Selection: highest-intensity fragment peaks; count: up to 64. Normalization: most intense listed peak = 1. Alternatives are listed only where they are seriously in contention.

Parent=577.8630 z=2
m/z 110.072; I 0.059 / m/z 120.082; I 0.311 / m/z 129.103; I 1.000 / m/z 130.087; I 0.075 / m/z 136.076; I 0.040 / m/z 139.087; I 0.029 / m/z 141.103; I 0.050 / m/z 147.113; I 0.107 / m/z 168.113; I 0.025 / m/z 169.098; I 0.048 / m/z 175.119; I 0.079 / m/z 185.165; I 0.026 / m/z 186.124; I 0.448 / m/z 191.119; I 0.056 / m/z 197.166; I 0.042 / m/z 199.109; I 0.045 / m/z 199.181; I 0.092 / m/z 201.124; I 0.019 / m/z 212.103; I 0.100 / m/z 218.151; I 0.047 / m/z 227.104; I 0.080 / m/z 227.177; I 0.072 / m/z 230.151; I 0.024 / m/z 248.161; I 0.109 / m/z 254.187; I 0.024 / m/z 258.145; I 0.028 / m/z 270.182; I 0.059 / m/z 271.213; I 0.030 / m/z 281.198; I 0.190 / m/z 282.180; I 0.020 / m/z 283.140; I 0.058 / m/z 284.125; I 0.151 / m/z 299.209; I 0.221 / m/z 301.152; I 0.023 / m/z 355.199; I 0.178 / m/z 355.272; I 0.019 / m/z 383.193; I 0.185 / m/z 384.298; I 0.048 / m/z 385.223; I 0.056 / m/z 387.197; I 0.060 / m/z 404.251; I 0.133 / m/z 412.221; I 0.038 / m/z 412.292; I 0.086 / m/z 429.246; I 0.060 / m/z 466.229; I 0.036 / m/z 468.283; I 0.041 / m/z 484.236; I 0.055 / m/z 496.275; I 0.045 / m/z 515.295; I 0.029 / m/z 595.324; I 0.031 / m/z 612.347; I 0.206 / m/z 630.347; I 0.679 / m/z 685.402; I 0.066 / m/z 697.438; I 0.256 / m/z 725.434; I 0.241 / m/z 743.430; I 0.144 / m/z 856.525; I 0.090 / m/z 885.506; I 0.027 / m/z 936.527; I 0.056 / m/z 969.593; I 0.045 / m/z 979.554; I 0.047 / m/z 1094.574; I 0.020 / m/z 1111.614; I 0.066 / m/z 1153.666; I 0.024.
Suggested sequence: GKIIIPEGVTK
Chance of being right: 99%
Modified residues: none | Calculated monoisotopic mass: 1153.7071 Da | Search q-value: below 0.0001 | Observed mass: 1153.711 Da | Residues whose order the peaks leave open: G1-K2, P6-E7, G8-V9
Peak identities: 129.10 [y1-H2O], 130.09 [y1-NH3], 147.11 [y1], 168.11 [b2-H2O], 169.10 [b2-NH3], 186.12 [b2], 230.15 [y2-H2O], 248.16 [y2], 254.19 [b5-H2O²⁺], 258.15 [y5-H2O²⁺], 271.21 [a3], 281.20 [b3-H2O], 282.18 [b3-NH3], 284.13 [PEG internal], 299.21 [b3], 355.27 [KII internal], 383.19 [PEGV internal], 384.30 [a4], 404.25 [y4], 412.29 [b4], 630.35 [y6], 743.43 [y7], 969.59 [y9]
Further peaks fit a co-eluting peptide: RLDVAGLPNAK, 2+, precursor 577.34. Ions: 218.15 [y2], 385.22 [b3], 429.25 [y4], 612.35 [b6], 725.43 [b7], 936.53 [b9]

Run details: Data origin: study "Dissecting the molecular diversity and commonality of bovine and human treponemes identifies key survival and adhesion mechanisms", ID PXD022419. Protease: trypsin. Instrument used: Q Exactive.